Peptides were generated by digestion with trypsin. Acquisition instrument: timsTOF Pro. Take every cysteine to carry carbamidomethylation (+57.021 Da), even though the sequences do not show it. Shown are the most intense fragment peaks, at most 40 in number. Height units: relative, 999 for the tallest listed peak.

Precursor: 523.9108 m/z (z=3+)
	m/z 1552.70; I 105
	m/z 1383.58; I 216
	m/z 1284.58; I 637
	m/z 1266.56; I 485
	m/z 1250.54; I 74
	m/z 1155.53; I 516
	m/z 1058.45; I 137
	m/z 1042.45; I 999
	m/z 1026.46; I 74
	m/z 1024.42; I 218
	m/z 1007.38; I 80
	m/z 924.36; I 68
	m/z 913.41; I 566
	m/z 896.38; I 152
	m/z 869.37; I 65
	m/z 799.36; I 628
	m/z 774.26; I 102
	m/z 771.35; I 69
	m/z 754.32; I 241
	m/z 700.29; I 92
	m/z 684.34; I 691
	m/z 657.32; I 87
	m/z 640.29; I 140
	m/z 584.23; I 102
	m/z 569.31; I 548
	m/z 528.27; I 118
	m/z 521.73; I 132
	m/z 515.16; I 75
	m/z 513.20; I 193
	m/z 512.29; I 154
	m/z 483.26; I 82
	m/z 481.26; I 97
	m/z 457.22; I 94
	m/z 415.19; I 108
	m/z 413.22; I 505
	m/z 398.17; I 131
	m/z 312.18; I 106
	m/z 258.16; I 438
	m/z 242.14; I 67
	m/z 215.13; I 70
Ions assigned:
  258.16 a2
  312.18 y2
  413.22 y3
  415.19 b3
  512.29 y4
  521.73 y9++
  528.27 b4
  569.31 y5
  657.32 b5
  684.34 y6
  754.32 b6-NH3
  771.35 b6
  799.36 y7
  869.37 b7-NH3
  896.38 y8-NH3
  913.41 y8
  1042.45 y9
  1058.45 b9
  1155.53 y10
  1266.56 y11-H2O
  1284.58 y11
Candidate: WVEIENDDGVTHR
Posterior probability: 99%
Next best: none
Theoretical neutral mass: 1568.7219 Da
Precursor error: -7.2 ppm
Explained intensity: 78%
Backbone bonds with an ion: 10 of 12
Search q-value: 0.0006
Neutral mass: 1568.711 Da
Cleavage: one end was not made by the enzyme